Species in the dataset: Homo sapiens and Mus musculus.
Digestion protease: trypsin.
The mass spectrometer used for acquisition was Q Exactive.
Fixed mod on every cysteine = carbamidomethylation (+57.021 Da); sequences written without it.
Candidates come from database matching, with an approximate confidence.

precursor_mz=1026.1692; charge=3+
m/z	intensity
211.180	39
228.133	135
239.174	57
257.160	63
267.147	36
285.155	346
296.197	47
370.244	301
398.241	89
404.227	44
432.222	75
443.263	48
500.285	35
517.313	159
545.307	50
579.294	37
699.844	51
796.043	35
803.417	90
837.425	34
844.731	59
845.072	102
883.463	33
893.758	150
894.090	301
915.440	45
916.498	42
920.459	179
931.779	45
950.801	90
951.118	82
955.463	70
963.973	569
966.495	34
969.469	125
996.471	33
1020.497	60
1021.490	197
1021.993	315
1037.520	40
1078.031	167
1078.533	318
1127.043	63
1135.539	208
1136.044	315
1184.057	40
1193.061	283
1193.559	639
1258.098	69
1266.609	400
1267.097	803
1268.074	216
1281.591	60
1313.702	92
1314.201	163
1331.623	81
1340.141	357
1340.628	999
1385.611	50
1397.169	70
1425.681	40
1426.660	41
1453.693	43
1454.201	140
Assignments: [(699.844, "y11++"), (920.459, "y15++"), (963.973, "y16++"), (1021.490, "y17++"), (1078.031, "y18++"), (1135.539, "y19++"), (1193.061, "y20++"), (1266.609, "y21++"), (1340.141, "y22++"), (1453.693, "y25++"), (228.133, "b3+"), (285.155, "b4+"), (398.241, "b5+"), (545.307, "b6+"), (955.463, "y16-NH3++"), (1127.043, "y19-NH3++"), (1184.057, "y20-H2O++"), (1258.098, "y21-NH3++"), (1331.623, "y22-NH3++"), (267.147, "b4-H2O+"), (257.160, "a4+"), (370.244, "a5+"), (517.313, "a6+"), (1020.497, "p-NH3+++"), (1021.993, "y17++ M+1"), (1078.533, "y18++ M+1"), (1136.044, "y19++ M+1"), (1193.559, "y20++ M+1"), (1454.201, "y25++ M+1")]
Proposed sequence: GIGGIFFDDLDSPSKEEVFRFVQSCAR 90%
Calculated mass: 3075.4760 Da | Precursor error: +3.2 ppm | Bond coverage: 12 of 26 | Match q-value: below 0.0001 | Protein match: Oxygen-dependent coproporphyrinogen-III oxidase, mitochondrial (CPOX, P36551) | Order not shown by the fragments: G1-I2, P13-E16, E17-R27